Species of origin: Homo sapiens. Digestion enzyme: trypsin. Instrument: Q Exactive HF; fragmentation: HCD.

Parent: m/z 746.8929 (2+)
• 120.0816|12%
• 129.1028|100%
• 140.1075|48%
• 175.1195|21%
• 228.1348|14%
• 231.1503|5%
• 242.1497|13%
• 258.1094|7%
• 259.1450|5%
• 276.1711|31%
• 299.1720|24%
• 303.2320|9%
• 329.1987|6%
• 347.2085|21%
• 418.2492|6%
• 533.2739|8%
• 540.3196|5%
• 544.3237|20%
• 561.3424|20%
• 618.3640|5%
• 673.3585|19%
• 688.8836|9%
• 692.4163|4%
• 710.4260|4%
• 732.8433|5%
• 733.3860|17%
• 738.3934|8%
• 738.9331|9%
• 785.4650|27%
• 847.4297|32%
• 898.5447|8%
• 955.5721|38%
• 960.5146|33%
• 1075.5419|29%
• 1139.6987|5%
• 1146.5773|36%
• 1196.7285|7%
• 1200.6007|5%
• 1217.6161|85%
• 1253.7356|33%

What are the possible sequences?
FKAADLNGDLTATR
Confidence: 0.99

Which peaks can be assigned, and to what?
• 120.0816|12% [immonium F]
• 129.1028|100% [n/a]
• 140.1075|48% [n/a]
• 175.1195|21% [y1]
• 228.1348|14% [internal LN]
• 231.1503|5% [n/a]
• 242.1497|13% [n/a]
• 258.1094|7% [internal AAD]
• 259.1450|5% [b2-NH3]
• 276.1711|31% [b2]
• 299.1720|24% [n/a]
• 303.2320|9% [n/a]
• 329.1987|6% [b3-H2O]
• 347.2085|21% [b3]
• 418.2492|6% [b4]
• 533.2739|8% [b5]
• 540.3196|5% [n/a]
• 544.3237|20% [n/a]
• 561.3424|20% [y5]
• 618.3640|5% [n/a]
• 673.3585|19% [y13^2+]
• 688.8836|9% [n/a]
• 692.4163|4% [n/a]
• 710.4260|4% [n/a]
• 732.8433|5% [n/a]
• 733.3860|17% [y7]
• 738.3934|8% [n/a]
• 738.9331|9% [n/a]
• 785.4650|27% [n/a]
• 847.4297|32% [y8]
• 898.5447|8% [n/a]
• 955.5721|38% [n/a]
• 960.5146|33% [y9]
• 1075.5419|29% [y10]
• 1139.6987|5% [n/a]
• 1146.5773|36% [b11]
• 1196.7285|7% [n/a]
• 1200.6007|5% [b12-NH3]
• 1217.6161|85% [b12]
• 1253.7356|33% [n/a]

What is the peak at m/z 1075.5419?
The signal at m/z 1075.5419 is annotated y10: the last 10 residues (DLNGDLTATR), charge 1+.

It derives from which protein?
Reticulocalbin-1 (RCN1, Q15293), residues 175 to 188.

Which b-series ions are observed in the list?
b2, b3, b4, b5, b11 and b12.